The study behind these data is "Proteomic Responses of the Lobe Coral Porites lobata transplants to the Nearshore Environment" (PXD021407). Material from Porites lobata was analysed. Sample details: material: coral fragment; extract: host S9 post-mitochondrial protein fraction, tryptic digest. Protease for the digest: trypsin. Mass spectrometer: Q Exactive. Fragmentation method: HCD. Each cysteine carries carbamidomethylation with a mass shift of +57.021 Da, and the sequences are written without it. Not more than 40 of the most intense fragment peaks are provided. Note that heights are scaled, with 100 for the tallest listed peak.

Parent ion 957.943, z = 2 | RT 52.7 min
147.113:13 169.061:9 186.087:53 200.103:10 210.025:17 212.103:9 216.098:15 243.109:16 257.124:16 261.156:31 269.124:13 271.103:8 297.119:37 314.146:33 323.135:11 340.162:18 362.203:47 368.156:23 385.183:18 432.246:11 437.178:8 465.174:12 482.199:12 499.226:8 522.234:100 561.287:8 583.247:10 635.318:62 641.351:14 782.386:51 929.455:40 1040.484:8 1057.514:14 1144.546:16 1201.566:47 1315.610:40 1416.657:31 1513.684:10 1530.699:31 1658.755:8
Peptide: ANAGANTNGSQFFLCTNK, 99%
Chemical formula: C80H123N25O28S; Backbone bonds with an ion: 16 of 17; Protein match: Peptidyl-prolyl cis-trans isomerase (PLOB_00030013, A0ABN8NWU6); Position in protein: 140-157; Taxon: Porites lobata; Observed mass: 1913.871 Da; Stretches of unproven order: A1-N2
Annotation: y4 (522.23), y5 (635.32), b2 (186.09), y6 (782.39), y10 (1201.57), y3 (362.20), y7 (929.46), y11 (1315.61), b4-NH3 (297.12), b4 (314.15), y12 (1416.66), y2 (261.16), y13 (1530.70), b5-NH3 (368.16), b5 (385.18), b3 (257.12), y9 (1144.55), int NAG (243.11), int NT (216.10), y8 (1057.51), y1 (147.11), b6-NH3 (482.20), int AGA (200.10), y13-NH3 (1513.68), b7-NH3 (583.25), b2-NH3 (169.06), y15 (1658.76), b6 (499.23), y8-NH3 (1040.48)